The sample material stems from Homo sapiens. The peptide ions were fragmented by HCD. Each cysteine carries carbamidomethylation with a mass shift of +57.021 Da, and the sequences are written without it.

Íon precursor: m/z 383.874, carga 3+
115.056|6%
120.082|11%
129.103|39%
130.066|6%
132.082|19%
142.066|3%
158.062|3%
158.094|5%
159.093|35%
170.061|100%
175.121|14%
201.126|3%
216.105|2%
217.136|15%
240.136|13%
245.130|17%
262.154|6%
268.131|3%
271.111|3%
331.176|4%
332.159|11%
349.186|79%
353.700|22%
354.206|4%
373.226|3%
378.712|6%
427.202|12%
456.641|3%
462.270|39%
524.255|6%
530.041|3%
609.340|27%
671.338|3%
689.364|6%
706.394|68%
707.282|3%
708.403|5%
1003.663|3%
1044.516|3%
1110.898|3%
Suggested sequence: WEKPFISSR [confident, 99%]
Chemical formula: C54H80N14O14; Intensity explained: 60%; Protein match: Kallistatin (SERPINA4, P29622); Protein positions: 219-227; Species: Homo sapiens; Residues whose order the peaks leave open: W1-K3
Identified fragments:
120.08  imm F
158.09  y1-NH3
159.09  imm W
175.12  y1
201.13  int. IS
245.13  y2-NH3
262.15  y2
331.18  y3-H2O
332.16  y3-NH3
349.19  y3
353.70  y6++
373.23  int. KPF
427.20  b3-NH3
462.27  y4
524.26  b4-NH3
609.34  y5
689.36  y6-NH3
706.39  y6